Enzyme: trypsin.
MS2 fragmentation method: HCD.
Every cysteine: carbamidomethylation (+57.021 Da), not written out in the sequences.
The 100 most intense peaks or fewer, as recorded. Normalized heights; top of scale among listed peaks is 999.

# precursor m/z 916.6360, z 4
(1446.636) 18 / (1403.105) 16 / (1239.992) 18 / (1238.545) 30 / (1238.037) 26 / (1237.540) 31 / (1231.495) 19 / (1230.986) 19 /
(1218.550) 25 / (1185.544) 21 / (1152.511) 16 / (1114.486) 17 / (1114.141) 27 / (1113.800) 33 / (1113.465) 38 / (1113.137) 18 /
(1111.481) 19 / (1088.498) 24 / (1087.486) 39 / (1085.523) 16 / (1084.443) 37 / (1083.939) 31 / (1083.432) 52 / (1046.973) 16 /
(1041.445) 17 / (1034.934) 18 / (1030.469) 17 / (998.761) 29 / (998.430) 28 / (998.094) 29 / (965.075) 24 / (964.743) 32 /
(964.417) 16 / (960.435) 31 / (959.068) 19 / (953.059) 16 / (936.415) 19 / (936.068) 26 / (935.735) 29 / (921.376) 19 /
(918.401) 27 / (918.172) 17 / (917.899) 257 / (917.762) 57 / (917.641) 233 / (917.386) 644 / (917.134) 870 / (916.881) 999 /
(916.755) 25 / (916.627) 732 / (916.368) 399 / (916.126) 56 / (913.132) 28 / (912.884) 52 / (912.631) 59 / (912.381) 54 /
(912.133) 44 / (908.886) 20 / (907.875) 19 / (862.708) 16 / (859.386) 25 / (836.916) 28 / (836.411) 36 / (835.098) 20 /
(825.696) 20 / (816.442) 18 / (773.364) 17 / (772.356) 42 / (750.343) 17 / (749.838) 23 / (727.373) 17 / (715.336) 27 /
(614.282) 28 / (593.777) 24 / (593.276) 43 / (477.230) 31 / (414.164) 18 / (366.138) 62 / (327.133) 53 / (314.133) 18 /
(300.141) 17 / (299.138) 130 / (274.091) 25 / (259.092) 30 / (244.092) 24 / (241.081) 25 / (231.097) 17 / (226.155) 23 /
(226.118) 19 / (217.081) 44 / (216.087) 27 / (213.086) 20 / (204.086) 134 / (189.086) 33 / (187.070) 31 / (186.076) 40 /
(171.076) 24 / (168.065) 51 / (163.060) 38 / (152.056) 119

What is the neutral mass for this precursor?
First m/z − 1.00728, then × 4: 3662.515 Da.

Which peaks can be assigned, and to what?
y4 (477.230), y5 (614.282), y6 (727.373), y11 (1218.550), y15^2 (836.411), y19^2 (1087.486), y22^2 (1237.540), y26^3 (964.417), y27^3 (998.094), y30^3 (1113.137), y30^4 (835.098), b2 (327.133), b3 (414.164), y13-NH3^2 (715.336), a2 (299.138), parent-H2O^4 (912.133), parent-NH3^4 (912.381), parent^4 (916.627), a2+i (300.141), y15^2+i (836.916), parent-NH3^4+i (912.631), parent-NH3^4+2i (912.884), parent-NH3^4+3i (913.132), parent^4+i (916.881), parent^4+2i (917.134), parent^4+3i (917.386), y26^3+i (964.743), y26^3+2i (965.075), y27^3+i (998.430), y27^3+2i (998.761), y30^3+i (1113.465), y30^3+2i (1113.800), y30^3+3i (1114.141), y22^2+i (1238.037), y22^2+2i (1238.545)

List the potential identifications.
* YYSEETSSDQGNEDEEEPKEVSSSTELHSNEK: secure, 99%